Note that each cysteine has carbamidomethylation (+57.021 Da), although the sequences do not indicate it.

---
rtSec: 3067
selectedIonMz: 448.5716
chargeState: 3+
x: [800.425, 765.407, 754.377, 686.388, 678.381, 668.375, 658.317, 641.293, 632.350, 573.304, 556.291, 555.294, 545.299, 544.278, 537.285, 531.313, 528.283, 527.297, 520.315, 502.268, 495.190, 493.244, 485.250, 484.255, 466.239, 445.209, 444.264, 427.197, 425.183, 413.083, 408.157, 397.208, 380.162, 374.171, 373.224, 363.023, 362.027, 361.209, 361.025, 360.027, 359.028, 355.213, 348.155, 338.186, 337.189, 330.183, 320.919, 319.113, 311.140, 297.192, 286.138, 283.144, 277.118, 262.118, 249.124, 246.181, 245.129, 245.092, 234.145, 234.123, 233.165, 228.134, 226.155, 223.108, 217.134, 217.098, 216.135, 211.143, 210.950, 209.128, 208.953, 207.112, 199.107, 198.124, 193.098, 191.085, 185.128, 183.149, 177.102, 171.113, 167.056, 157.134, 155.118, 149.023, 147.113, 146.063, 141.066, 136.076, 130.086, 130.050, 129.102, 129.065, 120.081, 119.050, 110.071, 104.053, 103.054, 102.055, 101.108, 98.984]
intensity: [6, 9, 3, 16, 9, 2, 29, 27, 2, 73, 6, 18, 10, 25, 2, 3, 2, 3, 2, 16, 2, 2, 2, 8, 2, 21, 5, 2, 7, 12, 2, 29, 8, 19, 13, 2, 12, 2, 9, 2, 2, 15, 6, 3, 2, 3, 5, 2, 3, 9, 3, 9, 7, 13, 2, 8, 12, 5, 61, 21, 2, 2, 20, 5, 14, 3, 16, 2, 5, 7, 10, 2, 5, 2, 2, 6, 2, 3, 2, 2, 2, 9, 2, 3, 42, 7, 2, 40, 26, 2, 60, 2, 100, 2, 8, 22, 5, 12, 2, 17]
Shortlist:
1. KPFEALNFYSK	secure, 99%
Elemental formula: C65H94N14O17
Theoretical neutral mass: 1342.6921 Da
Order not shown by the fragments: K1-P2
Peak labels: 147.11 is y_1, 234.15 is y_2, 397.21 is y_3, 199.11 is y_3^2, 544.28 is y_4, 658.32 is y_5, 226.16 is b_2, 373.22 is b_3, 502.27 is b_4, 573.30 is b_5, 686.39 is b_6, 800.43 is b_7, 129.10 is y_1-H2O, 130.09 is y_1-NH3, 216.14 is y_2-H2O, 641.29 is y_5-NH3, 754.38 is y_6-NH3, 209.13 is b_2-NH3, 355.21 is b_3-H2O, 484.26 is b_4-H2O, 555.29 is b_5-H2O, 668.38 is b_6-H2O, 101.11 is a_1, 157.13 is AL-CO internal, 185.13 is AL internal, 217.13 is PF-CO internal, 228.13 is LN internal, 234.12 is NF-CO internal, 245.13 is PF internal, 249.12 is FE-CO internal, 262.12 is NF internal, 277.12 is FE internal, 283.14 is FY-CO internal, 311.14 is FY internal, 348.16 is FEA internal, 374.17 is PFE internal, 425.18 is NFY internal, 445.21 is PFEA internal, 102.06 is immonium E, 120.08 is immonium F, 136.08 is immonium Y

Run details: Sample conditions: organism: Helicobacter pylori. The digestion used trypsin.